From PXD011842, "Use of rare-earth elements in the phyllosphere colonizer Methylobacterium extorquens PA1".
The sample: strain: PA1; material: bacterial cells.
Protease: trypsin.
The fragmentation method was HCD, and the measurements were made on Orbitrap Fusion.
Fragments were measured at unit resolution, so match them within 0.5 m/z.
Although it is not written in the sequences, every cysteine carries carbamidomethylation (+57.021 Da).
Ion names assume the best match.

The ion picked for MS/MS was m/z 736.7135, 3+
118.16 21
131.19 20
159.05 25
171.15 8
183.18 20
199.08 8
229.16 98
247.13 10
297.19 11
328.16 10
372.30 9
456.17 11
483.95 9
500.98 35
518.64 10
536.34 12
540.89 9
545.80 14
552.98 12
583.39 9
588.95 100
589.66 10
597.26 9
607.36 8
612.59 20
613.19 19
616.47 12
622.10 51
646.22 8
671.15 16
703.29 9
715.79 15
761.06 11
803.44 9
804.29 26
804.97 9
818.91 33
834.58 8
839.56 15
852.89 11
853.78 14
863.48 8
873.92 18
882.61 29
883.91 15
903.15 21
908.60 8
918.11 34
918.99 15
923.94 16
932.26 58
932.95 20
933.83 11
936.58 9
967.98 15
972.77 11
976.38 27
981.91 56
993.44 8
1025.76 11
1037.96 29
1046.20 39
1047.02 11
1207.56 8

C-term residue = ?
V = valine.

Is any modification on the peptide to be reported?
None.

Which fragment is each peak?
118.16 = y1 +V, 247.13 = y2 +E, 613.19 = y16^3, 976.38 = y17^2 +N, 1025.76 = y18^2 +V, 372.30 = b4, 500.98 = b5 +E, 536.34 = b10^2, 882.61 = b16^2, 588.95 = b16^3, 932.26 = b17^2 +V, 622.10 = b17^3, 981.91 = b18^2 +V, 1046.20 = b19^2 +E, 229.16 = y2-H2O, 328.16 = y3-H2O, 131.19 = a2

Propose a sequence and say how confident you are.
SAVNEAWGKKPACHVQVVEV (confidence 99%)

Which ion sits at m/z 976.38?
Ion y17^2 is the peak at m/z 976.38: the last 17 residues (NEAWGKKPACHVQVVEV), charge 2+.

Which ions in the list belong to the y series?
y1, y2, y16, y17 and y18.